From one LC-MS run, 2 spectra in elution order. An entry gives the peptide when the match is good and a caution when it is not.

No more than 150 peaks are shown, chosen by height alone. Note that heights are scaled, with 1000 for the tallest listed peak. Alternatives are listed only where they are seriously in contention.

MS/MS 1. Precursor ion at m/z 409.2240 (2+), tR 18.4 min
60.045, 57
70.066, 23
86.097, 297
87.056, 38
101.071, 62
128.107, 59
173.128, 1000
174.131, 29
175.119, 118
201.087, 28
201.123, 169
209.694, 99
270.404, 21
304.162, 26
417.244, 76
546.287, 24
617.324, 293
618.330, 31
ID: SIAEIER
Posterior probability: 0.95
Alternative assignments: none close
Assigned peaks:
60.045: a1
86.097: immonium L/I
173.128: a2
174.131: a2 13C
175.119: y1
201.087: internal-AE
201.123: b2
304.162: y2
417.244: y3
546.287: y4
617.324: y5
618.330: y5 13C

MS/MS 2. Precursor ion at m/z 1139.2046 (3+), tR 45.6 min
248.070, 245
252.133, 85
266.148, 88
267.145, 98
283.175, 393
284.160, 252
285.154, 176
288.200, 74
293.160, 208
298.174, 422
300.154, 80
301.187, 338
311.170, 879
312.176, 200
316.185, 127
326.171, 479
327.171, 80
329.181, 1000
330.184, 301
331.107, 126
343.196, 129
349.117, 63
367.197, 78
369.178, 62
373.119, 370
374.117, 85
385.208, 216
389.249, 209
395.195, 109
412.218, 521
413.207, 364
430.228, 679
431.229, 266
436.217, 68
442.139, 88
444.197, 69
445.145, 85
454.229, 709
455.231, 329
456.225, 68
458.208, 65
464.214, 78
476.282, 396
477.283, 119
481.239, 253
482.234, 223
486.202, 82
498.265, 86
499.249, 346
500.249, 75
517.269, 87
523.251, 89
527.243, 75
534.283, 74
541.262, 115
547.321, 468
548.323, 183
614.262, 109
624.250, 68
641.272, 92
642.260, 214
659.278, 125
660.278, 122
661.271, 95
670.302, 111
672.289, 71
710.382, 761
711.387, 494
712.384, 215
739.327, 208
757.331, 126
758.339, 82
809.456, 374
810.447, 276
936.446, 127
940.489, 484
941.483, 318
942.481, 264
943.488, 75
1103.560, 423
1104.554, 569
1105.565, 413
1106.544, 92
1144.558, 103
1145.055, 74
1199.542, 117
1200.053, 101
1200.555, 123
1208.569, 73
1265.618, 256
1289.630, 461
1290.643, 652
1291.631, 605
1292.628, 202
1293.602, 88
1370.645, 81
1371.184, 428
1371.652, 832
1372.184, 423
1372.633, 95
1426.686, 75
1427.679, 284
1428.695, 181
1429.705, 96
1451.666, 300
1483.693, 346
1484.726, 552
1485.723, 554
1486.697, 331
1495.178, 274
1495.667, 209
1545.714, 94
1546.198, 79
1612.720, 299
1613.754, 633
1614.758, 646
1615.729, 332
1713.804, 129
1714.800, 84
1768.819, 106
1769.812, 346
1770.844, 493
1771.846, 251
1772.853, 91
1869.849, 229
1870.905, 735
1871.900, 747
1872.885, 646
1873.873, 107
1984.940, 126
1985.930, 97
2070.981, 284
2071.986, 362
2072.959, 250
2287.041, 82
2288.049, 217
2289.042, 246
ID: none found

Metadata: Sample organism: Hemiscolopendra marginata. Proteomic characterisation of whole venom from two individual centipedes (Hemiscolopendra marginata). Each venom was trypsin-digested, spiked with E. coli protein standards and run in technical triplicate for label-free quantification. Cleaved with trypsin. Instrument | Q Exactive.